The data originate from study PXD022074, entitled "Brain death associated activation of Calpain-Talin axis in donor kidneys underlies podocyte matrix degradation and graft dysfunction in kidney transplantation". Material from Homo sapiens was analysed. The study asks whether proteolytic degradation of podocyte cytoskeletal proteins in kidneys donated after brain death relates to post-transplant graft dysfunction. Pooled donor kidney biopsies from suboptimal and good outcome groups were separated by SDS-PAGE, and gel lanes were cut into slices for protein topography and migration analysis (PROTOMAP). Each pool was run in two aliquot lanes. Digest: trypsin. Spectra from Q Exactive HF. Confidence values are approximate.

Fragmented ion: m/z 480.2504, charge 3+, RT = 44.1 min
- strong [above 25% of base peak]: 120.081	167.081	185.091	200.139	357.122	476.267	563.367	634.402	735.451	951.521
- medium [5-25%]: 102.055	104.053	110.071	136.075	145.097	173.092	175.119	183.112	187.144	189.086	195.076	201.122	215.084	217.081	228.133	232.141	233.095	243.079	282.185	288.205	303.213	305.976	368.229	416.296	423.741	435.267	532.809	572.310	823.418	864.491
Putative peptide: EMNLSETAFIRK
Chance of being right: 99%
Mods: none | Theoretical neutral mass: 1437.7286 Da | Share of listed intensity explained: 70% | Backbone bonds with an ion: 8 of 11 | Source protein: Phenazine biosynthesis-like domain-containing protein (PBLD, P30039) | Residues: 41-52 | Measured neutral mass: 1437.729 Da
Ions assigned:
a1 102.055
immonium M 104.053
immonium F 120.081
int TA-CO 145.097
int TA 173.092
int LS-H2O 183.112
int SE-CO 189.086
y3-NH3^2+ 200.139
int LS 201.122
int SE 217.081
int NL 228.133
a2 233.095
b2-H2O 243.079
y4^2+ 282.185
y2 303.213
b3-H2O 357.122
y6^2+ 368.229
y3 416.296
y7-H2O^2+ 423.741
y8^2+ 476.267
y9^2+ 532.809
y4 563.367
y5 634.402
y6 735.451
y7 864.491
y8 951.521